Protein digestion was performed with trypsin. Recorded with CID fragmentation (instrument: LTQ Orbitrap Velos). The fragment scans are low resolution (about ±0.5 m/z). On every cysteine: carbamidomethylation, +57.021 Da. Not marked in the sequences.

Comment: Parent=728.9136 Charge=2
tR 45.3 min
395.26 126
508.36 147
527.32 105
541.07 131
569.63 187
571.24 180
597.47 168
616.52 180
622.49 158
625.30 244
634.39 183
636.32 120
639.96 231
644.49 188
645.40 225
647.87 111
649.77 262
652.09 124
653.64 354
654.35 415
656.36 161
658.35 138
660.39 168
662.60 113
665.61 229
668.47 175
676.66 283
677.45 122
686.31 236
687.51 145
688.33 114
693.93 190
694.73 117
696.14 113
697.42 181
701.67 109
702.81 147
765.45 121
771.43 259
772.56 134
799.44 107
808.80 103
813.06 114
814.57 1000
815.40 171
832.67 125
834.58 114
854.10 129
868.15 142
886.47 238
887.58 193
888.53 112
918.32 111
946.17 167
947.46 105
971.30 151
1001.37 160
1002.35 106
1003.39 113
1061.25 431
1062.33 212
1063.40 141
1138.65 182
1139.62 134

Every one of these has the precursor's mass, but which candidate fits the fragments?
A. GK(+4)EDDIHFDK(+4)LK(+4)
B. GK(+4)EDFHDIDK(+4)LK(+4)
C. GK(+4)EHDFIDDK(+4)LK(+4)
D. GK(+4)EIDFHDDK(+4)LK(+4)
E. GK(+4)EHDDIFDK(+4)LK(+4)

GK(+4)EHDDIFDK(+4)LK(+4), labeled E.

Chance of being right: 99%
What each peak is: 658.35 (y5+); 771.43 (y6+); 886.47 (y7+); 1001.37 (y8+); 1138.65 (y9+); 571.24 (b5+); 686.31 (b6+); 799.44 (b7+); 1061.25 (b9+); 653.64 (b11++); 772.56 (y6+ M+1); 1002.35 (y8+ M+1); 1062.33 (b9+ M+1); 1139.62 (y9+ M+1)